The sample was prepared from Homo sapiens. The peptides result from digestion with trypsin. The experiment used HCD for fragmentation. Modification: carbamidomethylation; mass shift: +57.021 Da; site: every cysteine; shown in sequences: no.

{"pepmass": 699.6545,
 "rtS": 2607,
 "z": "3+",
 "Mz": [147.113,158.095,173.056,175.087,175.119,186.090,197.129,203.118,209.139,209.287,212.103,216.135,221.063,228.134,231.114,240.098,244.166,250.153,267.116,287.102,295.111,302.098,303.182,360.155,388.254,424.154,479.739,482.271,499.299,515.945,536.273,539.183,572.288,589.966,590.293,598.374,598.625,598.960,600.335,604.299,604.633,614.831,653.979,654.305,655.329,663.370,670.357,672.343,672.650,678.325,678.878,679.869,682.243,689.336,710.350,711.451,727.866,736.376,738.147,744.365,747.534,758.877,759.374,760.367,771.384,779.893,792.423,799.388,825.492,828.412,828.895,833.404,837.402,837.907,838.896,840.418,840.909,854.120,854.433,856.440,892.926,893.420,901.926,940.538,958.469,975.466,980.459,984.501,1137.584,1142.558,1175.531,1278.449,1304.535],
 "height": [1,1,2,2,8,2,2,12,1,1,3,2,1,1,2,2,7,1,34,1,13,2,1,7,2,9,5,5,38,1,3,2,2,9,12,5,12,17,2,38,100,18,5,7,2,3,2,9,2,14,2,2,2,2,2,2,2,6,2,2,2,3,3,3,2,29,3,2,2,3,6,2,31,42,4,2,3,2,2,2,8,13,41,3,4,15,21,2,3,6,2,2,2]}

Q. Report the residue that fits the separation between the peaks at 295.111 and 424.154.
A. Here the gap is 129.043, a match for glutamate (E) with its residue mass of 129.043.

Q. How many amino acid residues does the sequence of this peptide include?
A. 17 residues long.

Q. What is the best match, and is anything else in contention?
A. M[+15.9949]FEDSQDSCRNLVPVQR
Estimated probability: 99%
Next best: none

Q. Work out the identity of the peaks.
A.
  158.095 y1-NH3
  175.119 y1
  197.129 VP internal
  228.134 NL internal
  231.114 b2-CH4SO
  250.153 y4^2+
  267.116 a2
  295.111 b2
  303.182 y2
  360.155 b3-CH4SO
  424.154 b3
  482.271 y4-NH3
  499.299 y4
  539.183 b4
  598.374 y5
  614.831 y10^2+
  672.343 y11^2+
  678.325 precursor-CH4SO^3+
  711.451 y6
  727.866 y12-NH3^2+
  736.376 y12^2+
  771.384 y13-NH3^2+
  779.893 y13^2+
  825.492 y7
  828.895 y14-NH3^2+
  837.402 y14^2+
  837.907 y14^2+ M+1
  892.926 y15-H2O^2+
  893.420 y15-NH3^2+
  901.926 y15^2+
  975.466 y16^2+

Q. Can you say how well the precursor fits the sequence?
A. Theoretical m/z 699.6545; mass error +0.1 ppm.

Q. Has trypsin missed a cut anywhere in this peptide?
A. Number missed: 1, directly after R10.